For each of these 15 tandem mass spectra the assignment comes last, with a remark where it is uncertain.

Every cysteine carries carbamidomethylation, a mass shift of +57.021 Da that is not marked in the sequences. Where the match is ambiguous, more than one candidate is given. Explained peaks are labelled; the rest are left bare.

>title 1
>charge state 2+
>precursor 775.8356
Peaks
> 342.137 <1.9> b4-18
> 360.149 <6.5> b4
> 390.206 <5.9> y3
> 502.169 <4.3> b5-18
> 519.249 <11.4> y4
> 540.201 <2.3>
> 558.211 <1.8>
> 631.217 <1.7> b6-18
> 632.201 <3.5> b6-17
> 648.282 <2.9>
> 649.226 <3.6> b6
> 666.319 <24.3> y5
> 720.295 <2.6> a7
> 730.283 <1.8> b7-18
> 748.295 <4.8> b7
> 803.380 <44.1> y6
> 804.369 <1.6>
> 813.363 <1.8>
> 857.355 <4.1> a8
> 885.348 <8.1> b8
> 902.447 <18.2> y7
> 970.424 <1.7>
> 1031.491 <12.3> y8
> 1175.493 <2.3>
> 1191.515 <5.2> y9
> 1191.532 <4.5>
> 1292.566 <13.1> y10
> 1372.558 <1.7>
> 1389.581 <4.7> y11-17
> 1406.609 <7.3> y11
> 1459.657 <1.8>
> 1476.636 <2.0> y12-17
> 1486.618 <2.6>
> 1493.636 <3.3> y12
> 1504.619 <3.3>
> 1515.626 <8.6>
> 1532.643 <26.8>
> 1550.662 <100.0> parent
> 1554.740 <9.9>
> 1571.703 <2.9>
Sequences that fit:
#1 GSNTCEVHFENTR, 99%
Matched intensity: 79%
Observed mass: 1549.657 Da
Order taken from the database: N11-R13

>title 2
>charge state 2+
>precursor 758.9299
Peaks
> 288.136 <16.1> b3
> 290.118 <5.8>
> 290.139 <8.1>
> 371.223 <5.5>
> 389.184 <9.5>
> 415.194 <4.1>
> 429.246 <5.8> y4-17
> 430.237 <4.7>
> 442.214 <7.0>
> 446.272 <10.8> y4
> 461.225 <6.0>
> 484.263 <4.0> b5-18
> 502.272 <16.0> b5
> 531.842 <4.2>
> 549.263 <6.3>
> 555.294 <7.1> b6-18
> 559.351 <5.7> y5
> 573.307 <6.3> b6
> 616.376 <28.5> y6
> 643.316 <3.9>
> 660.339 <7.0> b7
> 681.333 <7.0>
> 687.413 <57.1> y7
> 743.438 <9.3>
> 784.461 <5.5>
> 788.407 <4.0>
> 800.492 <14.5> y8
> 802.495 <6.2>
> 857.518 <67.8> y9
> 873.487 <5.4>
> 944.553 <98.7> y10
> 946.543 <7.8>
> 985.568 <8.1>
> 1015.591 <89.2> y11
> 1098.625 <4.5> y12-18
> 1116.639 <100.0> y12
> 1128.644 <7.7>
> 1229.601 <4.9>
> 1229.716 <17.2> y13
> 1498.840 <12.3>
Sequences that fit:
#1 MGVITASGLAGLLSAR, 99%
Matched intensity: 80%
Observed mass: 1515.845 Da
Order taken from the database: M1-V3, L13-R16

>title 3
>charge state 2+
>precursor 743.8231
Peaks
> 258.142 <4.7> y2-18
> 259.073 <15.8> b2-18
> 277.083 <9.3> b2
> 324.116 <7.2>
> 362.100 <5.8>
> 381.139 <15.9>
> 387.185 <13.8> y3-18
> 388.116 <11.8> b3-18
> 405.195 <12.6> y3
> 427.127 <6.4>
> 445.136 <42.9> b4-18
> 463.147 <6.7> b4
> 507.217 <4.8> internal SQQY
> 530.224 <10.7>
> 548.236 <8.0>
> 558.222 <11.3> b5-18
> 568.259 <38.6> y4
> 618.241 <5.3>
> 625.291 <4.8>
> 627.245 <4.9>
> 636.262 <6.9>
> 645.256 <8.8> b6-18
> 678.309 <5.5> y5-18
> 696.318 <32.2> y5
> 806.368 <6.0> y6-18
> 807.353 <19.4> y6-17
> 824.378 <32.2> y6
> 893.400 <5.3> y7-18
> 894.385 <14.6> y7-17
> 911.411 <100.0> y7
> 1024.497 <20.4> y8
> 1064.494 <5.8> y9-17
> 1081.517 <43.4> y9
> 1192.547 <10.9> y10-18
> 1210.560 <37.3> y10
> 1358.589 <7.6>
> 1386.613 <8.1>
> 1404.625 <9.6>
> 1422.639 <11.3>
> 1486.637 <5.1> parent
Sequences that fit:
#1 EM[Oxidation]EGLSQQYEEK, 99%
Matched intensity: 82%
Observed mass: 1485.632 Da
Order taken from the database: E1-M2, E10-K12

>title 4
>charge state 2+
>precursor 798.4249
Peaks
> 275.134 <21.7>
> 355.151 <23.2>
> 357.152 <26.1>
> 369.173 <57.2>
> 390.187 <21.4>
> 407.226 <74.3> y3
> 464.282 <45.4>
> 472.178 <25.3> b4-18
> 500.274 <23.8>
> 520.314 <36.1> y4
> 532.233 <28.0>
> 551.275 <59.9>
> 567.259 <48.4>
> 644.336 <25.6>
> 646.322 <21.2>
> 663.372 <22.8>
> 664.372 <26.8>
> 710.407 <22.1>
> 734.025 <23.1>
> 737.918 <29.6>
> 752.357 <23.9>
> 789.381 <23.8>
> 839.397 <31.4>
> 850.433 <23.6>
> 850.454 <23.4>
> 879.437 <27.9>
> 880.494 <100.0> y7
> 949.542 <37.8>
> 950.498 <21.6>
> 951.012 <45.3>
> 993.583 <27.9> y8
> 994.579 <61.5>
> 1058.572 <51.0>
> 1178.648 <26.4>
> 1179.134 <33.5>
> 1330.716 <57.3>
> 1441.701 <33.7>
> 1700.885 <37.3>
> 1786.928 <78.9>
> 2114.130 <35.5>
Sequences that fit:
#1 EWSSILFNVLPYK, 90%
Matched intensity: 18%
Observed mass: 1594.835 Da
Order taken from the database: E1-I5, F7-V9, P11-K13

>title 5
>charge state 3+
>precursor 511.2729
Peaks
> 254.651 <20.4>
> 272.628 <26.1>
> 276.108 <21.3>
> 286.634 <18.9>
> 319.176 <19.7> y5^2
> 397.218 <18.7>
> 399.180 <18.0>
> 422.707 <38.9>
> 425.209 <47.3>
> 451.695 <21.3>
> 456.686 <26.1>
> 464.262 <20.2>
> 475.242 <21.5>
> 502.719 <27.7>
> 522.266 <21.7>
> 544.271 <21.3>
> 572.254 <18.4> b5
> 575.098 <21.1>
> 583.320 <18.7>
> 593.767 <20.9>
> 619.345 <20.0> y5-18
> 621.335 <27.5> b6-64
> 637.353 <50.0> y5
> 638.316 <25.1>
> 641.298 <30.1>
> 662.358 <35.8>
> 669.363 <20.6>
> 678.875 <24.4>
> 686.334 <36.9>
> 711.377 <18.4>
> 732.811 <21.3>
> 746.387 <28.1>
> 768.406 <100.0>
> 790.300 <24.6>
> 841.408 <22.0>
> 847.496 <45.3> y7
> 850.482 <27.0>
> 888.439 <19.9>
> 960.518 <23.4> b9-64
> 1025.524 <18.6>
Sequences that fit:
#1 IM[Oxidation]SSHLPIELFTK, 80%
#2 other, 20%
Observed mass: 1530.797 Da

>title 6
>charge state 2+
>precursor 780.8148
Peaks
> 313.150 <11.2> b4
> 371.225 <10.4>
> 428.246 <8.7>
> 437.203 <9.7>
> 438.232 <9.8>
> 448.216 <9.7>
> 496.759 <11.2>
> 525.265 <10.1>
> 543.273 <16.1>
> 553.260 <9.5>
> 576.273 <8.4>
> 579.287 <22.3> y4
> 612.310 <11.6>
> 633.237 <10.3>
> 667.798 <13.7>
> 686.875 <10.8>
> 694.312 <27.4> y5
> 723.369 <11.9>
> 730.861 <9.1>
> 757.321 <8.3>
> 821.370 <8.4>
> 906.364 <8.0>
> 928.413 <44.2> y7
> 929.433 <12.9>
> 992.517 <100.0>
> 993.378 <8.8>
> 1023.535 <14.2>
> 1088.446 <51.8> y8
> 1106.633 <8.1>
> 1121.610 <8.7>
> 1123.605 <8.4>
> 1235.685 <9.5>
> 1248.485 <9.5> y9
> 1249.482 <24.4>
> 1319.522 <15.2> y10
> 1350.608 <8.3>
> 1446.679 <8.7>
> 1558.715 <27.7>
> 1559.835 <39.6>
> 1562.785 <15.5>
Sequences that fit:
#1 [Acetyl]-AGAACCFSDEQFR, 99%
Matched intensity: 27%
Observed mass: 1559.615 Da
Order taken from the database: A1-A3, F7-S8, E10-R13

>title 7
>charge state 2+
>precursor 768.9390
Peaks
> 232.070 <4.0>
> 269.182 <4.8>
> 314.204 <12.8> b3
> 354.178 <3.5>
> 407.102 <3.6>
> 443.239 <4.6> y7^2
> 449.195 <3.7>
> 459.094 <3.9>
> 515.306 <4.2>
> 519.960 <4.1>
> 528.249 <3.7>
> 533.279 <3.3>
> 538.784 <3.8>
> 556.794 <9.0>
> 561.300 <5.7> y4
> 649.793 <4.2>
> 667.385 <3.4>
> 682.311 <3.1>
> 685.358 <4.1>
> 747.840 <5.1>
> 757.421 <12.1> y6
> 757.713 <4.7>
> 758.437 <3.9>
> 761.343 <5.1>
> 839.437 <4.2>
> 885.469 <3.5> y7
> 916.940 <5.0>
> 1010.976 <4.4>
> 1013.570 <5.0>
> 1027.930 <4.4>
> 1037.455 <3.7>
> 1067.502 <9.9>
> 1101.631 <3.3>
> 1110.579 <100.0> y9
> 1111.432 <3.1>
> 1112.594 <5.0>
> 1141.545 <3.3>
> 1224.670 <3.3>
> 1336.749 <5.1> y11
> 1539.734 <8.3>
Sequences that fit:
#1 TVLIPQQPVKEER, 99%
Matched intensity: 49%
Observed mass: 1535.863 Da
Order taken from the database: T1-V2, P5-Q6, P8-V9, K10-R13

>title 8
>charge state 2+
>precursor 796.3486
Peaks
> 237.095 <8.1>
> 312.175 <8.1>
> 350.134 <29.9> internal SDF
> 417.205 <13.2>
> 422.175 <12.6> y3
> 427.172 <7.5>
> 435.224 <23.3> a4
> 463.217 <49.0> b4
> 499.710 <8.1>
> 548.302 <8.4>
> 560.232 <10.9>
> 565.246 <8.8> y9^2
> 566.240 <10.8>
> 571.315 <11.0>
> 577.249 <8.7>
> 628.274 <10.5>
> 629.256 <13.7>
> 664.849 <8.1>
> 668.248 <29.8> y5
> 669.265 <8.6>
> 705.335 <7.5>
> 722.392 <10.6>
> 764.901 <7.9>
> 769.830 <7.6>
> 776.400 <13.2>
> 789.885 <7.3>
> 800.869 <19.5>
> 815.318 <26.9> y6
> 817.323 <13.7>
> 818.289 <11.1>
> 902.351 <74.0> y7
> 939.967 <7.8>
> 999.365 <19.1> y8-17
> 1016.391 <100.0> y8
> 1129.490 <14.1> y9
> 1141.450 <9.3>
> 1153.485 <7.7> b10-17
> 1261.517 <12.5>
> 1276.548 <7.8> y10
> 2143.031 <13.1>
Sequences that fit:
#1 ISDFLNSFDMSCR, 99%
Matched intensity: 59%
Observed mass: 1590.683 Da
Order taken from the database: I1-D3, D9-M10, S11-R13

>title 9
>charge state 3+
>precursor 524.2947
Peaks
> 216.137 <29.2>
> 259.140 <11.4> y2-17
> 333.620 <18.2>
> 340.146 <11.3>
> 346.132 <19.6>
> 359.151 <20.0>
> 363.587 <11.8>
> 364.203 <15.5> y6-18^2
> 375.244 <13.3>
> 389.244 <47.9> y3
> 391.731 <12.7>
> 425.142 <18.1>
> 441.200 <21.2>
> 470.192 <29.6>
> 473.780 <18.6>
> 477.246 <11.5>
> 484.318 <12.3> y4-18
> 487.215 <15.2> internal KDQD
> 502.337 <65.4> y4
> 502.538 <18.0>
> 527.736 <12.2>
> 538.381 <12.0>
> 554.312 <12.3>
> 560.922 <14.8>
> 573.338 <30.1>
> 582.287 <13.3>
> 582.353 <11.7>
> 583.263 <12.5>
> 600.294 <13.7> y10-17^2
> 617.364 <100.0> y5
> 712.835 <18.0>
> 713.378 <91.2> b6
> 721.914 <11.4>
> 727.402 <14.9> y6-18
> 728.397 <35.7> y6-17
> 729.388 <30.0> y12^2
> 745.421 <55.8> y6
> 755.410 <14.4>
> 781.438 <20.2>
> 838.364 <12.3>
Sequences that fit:
#1 ILKDQDLQDILTR, 99%
Matched intensity: 53%
Observed mass: 1569.862 Da
Order taken from the database: L2-D6, L11-R13

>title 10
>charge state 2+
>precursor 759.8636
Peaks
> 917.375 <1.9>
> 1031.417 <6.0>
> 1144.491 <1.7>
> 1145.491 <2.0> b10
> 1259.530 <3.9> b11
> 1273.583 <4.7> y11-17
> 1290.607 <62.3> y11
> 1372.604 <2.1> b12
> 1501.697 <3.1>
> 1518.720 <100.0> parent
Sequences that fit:
#1 LDPGSRCETENIK, 90%
Matched intensity: 93%
Observed mass: 1517.713 Da
Order taken from the database: L1-D2, P3-E10

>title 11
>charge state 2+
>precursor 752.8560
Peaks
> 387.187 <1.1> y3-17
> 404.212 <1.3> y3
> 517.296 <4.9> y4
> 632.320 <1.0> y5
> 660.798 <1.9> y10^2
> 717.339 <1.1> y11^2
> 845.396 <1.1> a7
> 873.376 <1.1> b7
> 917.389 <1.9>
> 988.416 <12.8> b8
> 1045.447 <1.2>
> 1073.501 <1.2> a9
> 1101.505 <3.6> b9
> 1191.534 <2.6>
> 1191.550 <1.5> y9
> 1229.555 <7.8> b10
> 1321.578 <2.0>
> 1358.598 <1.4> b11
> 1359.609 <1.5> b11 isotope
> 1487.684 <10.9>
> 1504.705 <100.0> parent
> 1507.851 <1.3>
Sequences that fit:
#1 ALENCREDLQEK, 99%
Matched intensity: 88%
Observed mass: 1503.697 Da
Order taken from the database: N4-E7

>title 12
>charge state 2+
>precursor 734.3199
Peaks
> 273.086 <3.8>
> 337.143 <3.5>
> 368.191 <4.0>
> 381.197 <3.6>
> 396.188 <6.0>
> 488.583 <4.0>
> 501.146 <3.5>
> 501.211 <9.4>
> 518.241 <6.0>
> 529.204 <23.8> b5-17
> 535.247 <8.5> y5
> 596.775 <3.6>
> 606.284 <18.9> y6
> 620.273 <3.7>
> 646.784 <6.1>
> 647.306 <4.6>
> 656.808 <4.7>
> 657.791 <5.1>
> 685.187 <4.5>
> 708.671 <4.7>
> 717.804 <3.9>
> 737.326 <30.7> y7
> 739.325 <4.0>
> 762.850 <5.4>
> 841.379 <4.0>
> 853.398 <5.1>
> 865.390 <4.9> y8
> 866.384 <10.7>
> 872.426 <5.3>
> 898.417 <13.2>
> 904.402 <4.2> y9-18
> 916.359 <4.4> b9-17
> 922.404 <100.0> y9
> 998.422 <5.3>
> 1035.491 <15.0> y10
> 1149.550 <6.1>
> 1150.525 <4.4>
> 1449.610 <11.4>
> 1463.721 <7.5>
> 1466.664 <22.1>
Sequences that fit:
#1 GTCNIGQMASEGSR, 99%
Matched intensity: 53%
Observed mass: 1466.625 Da
Order taken from the database: G1-N4, S10-R14

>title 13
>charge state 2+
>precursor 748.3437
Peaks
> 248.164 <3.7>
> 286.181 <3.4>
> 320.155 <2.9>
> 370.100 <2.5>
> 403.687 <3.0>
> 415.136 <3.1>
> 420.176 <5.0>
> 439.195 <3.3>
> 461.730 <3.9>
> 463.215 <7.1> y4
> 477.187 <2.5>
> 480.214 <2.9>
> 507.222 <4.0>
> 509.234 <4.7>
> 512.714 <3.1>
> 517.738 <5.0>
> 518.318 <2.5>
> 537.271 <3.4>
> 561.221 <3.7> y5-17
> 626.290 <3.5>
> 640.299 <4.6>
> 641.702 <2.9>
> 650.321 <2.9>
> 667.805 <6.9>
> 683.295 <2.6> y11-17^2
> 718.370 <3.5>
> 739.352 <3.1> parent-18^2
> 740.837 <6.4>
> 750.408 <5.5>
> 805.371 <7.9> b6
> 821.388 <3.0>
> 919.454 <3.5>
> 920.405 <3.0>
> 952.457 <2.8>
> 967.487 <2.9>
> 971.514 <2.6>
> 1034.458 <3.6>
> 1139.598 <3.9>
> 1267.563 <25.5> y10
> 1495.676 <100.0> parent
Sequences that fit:
#1 IDCRPYLDSNDK, 90%
Matched intensity: 55%
Observed mass: 1494.673 Da
Order taken from the database: I1-D2, C3-Y6, L7-D8, S9-K12

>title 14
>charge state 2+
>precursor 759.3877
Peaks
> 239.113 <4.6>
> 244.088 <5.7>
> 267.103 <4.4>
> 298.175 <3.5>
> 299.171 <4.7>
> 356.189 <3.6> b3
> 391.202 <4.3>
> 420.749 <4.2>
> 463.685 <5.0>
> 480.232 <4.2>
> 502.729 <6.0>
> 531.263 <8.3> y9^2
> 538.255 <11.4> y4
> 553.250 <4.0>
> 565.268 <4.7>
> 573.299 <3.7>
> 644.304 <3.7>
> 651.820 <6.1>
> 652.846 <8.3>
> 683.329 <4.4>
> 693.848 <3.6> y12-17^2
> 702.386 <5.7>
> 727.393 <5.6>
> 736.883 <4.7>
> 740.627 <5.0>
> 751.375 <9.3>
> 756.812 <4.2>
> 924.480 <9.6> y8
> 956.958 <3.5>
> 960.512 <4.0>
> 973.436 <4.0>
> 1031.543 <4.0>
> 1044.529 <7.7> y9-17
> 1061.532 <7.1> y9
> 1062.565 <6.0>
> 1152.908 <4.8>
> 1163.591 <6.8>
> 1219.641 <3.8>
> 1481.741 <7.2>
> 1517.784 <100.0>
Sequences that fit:
#1 NQITHTVSVFSER, 90%
Matched intensity: 16%
Observed mass: 1516.761 Da
Order taken from the database: N1-I3, T6-V9, F10-R13

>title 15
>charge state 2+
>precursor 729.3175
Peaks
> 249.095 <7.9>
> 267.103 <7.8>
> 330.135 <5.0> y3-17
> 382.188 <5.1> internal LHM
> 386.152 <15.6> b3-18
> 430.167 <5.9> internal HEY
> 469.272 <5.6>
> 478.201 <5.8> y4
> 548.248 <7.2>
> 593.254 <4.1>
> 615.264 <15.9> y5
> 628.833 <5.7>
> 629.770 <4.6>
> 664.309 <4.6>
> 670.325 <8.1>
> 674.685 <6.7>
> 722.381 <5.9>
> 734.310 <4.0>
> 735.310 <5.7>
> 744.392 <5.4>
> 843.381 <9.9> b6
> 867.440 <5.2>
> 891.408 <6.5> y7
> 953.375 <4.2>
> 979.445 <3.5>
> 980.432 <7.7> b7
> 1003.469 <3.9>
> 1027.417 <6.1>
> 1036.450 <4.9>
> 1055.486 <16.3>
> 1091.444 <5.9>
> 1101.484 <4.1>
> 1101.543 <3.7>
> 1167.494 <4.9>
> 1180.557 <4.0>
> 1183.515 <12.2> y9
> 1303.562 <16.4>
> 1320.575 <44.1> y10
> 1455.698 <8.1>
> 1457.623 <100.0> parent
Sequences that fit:
#1 HHEYYLHMDGR, 98%
Matched intensity: 57%
Observed mass: 1456.620 Da
Order taken from the database: E3-Y4, Y5-L6, M8-R11

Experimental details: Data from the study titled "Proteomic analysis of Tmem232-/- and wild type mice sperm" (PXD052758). Sample source (organism): Mus musculus. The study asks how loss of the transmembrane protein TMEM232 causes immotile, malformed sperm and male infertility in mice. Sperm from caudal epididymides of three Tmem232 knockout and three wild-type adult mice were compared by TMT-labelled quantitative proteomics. The proteins underwent trypsin digestion. MS/MS acquired on timsTOF Pro. Processing: isotope clusters collapsed and converted to charge 1; other peaks left as measured.